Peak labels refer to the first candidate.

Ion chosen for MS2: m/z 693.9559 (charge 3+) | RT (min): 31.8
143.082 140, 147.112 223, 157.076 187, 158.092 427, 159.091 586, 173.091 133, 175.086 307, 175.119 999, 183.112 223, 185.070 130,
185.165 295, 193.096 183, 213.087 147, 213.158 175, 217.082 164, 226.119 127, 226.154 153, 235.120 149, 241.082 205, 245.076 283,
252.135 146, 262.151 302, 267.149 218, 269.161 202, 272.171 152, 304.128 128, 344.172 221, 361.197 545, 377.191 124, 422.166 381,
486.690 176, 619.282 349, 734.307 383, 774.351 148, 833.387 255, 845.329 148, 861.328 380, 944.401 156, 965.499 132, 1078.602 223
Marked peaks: y1-NH3 = 158.092, immonium W = 159.091, a1 = 175.086, y1 = 175.119, int(ED-CO) = 217.082, int(ED) = 245.076, a2 = 304.128, y2-NH3 = 344.172, y2 = 361.197, b6-H2O 2+ = 422.166, b7-H2O 2+ = 486.690, y4 = 619.282, y5 = 734.307, b6 = 861.328, y7-NH3 = 944.401
Peptide call: W[Oxidation]EREEDEEQVDEEWR (confidence 35%)

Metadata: Proteins were proteolysed with trypsin. Acquired with HCD fragmentation.